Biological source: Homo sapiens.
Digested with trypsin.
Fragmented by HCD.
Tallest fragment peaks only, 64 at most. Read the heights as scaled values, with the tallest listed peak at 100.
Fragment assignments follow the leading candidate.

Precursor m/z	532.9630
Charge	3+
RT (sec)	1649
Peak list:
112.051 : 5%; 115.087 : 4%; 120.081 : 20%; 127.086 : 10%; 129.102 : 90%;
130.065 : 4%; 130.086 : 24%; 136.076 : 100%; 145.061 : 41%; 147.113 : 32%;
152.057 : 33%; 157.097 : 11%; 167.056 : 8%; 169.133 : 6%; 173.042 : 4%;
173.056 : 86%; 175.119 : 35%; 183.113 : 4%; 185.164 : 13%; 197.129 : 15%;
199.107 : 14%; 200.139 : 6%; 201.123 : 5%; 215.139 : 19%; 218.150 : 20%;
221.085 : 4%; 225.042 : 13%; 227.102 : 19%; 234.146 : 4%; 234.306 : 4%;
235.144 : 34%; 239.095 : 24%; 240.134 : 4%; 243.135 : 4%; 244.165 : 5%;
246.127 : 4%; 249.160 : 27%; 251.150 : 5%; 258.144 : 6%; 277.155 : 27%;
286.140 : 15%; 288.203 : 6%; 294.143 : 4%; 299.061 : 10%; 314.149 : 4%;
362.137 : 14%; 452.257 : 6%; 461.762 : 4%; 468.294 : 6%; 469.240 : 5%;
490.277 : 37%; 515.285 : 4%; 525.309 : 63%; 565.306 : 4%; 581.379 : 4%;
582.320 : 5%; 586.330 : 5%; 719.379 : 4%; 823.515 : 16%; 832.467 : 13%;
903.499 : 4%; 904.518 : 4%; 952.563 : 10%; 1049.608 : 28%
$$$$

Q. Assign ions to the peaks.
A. imm(Y) at 136.076; y1-H2O at 129.102; b1 at 173.056; y9(2+) at 525.309; a1 at 145.061; y1 at 147.113; y9 at 1049.608; LY internal at 277.155; LY-CO internal at 249.160; y1-NH3 at 130.086; y2 at 218.150; PE internal at 227.102; y7 at 823.515; VP internal at 197.129; b2 at 286.140; PE-CO internal at 199.107; y8 at 952.563; y4 at 468.294; a2 at 258.144; VP-CO internal at 169.133; y2-H2O at 200.139; PENK internal at 469.240; LH internal at 251.150; y2-NH3 at 201.123; y5 at 581.379; PENKLH internal at 719.379

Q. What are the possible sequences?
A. (+43.01)-ELYVPENKLHLAK
Confidence: 0.99

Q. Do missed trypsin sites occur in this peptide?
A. Cleavage was missed after K8, for a total of 1.

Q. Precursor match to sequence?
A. Calculated m/z: 532.9630; error: 0.0 ppm.

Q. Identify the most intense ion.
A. Peak m/z 136.076 -> imm(Y): the immonium ion of tyrosine.

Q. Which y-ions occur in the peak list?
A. y1, y2, y4, y5, y7, y8 and y9.